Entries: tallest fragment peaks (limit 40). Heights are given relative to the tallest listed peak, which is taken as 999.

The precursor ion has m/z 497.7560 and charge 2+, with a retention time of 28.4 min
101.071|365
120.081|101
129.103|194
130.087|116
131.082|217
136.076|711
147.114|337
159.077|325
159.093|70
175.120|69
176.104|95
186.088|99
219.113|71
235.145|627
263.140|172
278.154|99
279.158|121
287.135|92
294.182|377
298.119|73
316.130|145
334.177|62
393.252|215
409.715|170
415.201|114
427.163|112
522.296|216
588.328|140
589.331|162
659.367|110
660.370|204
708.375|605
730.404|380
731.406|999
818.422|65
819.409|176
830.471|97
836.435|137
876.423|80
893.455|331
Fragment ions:
y1: 147.114
y2: 294.182
y3: 393.252
y4: 522.296
y5: 708.375
y6: 836.435
y7: 893.455
b2: 159.077
b3: 287.135
y1-H2O: 129.103
y1-NH3: 130.087
y6-H2O: 818.422
y6-NH3: 819.409
y6-H2O++: 409.715
y7-NH3: 876.423
a2: 131.082
internal GQ: 186.088
internal WE-H2O: 298.119
internal WE: 316.130
internal WEV: 415.201
Q immonium: 101.071
F immonium: 120.081
W immonium: 159.093
Ranking:
* TGQWEVFK - 0.99
Modified residues: none
Chemical formula: C47H67N11O13
Theoretical neutral mass: 993.4920 Da
Explained intensity: 52%
Cleavages seen: 7 of 7
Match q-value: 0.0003
Source protein: Adenylylsulfate reductase subunit A (SAMN02745219_03058, A0A1M6L506)
Residues: 612-619

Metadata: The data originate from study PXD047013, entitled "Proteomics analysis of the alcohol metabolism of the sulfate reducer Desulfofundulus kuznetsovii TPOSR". This one is from Desulfofundulus sp. TPOSR. Conditions of this sample: strain: TPOSR (DSM 110707); genome: GCF_011393055.1; material: cells; treatment: lactate (20 mM) as electron donor; time: mid-exponential phase. Digestion enzyme: trypsin. Tandem mass spectra were obtained on Orbitrap Exploris 480 by means of HCD fragmentation.